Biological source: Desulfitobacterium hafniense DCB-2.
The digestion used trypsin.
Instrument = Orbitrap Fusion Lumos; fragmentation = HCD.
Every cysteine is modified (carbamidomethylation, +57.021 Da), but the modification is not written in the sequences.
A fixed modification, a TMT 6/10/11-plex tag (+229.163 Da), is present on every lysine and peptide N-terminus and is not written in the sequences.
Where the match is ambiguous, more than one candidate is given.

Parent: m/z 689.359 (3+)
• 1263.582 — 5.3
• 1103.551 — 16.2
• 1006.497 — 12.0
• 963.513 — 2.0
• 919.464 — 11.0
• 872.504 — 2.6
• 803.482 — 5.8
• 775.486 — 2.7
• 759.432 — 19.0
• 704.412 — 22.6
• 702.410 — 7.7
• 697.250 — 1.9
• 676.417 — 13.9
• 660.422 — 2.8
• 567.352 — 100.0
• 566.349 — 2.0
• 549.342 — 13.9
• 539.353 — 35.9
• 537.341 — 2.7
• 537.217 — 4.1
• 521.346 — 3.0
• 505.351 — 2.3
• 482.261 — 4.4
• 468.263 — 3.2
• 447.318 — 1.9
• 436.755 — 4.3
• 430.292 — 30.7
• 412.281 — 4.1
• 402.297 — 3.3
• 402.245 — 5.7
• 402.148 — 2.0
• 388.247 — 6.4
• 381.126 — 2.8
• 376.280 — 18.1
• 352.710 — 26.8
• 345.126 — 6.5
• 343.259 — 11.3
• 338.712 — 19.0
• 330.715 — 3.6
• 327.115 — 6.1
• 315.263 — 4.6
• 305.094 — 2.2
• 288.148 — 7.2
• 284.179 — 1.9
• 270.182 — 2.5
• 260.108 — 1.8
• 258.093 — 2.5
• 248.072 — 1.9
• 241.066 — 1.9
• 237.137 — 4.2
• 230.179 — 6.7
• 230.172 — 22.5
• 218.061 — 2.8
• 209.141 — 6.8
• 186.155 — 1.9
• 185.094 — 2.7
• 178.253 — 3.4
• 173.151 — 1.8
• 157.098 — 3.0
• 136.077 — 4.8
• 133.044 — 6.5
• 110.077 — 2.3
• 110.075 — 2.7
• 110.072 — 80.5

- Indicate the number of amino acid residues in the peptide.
  Residue count: 13.

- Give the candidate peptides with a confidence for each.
  LSHHVCPSCGYYK [almost certain, 99%]

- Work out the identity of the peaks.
  110.072 is imm(H), 133.044 is imm(C(cam)), 136.077 is imm(Y), 157.098 is internal PS-CO, 185.094 is internal PS, 209.141 is internal HV-CO, 218.061 is internal CG, 230.172 is cleaved tag, 237.137 is internal HV, 248.072 is internal SC, 258.093 is internal CP, 260.108 is internal VC, 284.179 is b3²⁺, 305.094 is internal SCG, 315.263 is a1, 327.115 is internal CPS-H2O, 343.259 is b1, 345.126 is internal CPS, 352.710 is b4²⁺, 376.280 is y1, 381.126 is internal CGY, 402.148 is internal PSCG, 402.245 is b5²⁺, 402.297 is a2, 412.281 is b2-H2O, 430.292 is b2, 482.261 is b6²⁺, 539.353 is a3, 549.342 is b3-H2O, 567.352 is b3, 676.417 is a4, 702.410 is y3, 704.412 is b4, 759.432 is y4, 775.486 is a5, 803.482 is b5, 919.464 is y5, 963.513 is b6, 1006.497 is y6, 1103.551 is y7, 1263.582 is y8